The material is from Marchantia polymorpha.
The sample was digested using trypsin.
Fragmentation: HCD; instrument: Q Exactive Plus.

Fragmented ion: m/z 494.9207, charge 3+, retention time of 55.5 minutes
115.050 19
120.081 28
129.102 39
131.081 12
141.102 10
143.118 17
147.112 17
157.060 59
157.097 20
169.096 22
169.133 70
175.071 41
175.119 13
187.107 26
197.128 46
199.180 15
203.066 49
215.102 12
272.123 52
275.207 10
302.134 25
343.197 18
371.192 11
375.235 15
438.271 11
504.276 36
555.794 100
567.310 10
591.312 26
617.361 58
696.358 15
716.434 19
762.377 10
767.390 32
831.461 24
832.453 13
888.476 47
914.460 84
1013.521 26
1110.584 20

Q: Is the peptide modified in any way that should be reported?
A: No, nothing to report.

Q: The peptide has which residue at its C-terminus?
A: K = lysine.

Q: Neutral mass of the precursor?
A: It comes to 1481.740 Da, via (m/z − 1.00728) × 3.

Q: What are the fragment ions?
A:
147.112	y(1)
275.207	y(2)
438.271	y(3)
567.310	y(4)
696.358	y(5)
767.390	y(6)
914.460	y(7)
1013.521	y(8)
1110.584	y(9)
555.794	y(9)++
591.312	y(10)++
203.066	b(2)
302.134	b(3)
129.102	y(1)-H2O
175.071	a(2)
141.102	internal-AP-CO
169.096	internal-AP
169.133	internal-PV-CO
187.107	internal-DV-CO
197.128	internal-PV
215.102	internal-DV
120.081	immonium F

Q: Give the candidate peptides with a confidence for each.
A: SDVAPVFAEEYKK, near certain, 99%
Further peaks fit a co-eluting peptide: VGDVIESIR, charge 2, m/z 494.28; its peaks: b(2) 157.097, y(1) 175.119, b(3) 272.123, b(4) 371.192, y(3) 375.235, y(4) 504.276, y(5) 617.361, y(7) 831.461, y(8) 888.476